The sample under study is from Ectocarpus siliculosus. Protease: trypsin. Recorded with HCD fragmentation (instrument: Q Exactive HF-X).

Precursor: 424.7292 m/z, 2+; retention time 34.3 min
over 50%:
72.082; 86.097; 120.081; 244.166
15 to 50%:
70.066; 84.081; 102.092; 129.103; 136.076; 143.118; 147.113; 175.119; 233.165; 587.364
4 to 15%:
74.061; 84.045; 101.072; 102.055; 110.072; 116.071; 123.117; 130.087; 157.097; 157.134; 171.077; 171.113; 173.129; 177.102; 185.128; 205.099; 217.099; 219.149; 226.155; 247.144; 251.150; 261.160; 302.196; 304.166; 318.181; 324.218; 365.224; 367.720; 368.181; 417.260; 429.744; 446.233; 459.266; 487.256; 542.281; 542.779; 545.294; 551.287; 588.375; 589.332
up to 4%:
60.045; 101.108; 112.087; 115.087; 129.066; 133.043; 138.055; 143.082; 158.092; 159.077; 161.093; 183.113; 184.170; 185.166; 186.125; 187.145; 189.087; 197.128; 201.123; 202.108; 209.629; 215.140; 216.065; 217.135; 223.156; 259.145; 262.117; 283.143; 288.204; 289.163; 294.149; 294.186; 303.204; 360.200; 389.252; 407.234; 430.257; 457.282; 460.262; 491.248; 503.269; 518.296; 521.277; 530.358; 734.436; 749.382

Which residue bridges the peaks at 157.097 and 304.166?
They sit 147.069 apart, and that matches phenylalanine (F) (residue mass 147.068).

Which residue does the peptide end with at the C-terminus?
Residue: lysine (K).

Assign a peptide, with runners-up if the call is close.
#1 VGFVSDPK (confidence 0.98)

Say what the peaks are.
60.045 imm. S
70.066 imm. P
72.082 imm. V
84.081 imm. K-NH3
101.108 imm. K
120.081 imm. F
129.103 a2
130.087 y1-NH3
147.113 y1
157.097 b2
226.155 y2-H2O
244.166 y2
304.166 b3
545.294 y5
749.382 y7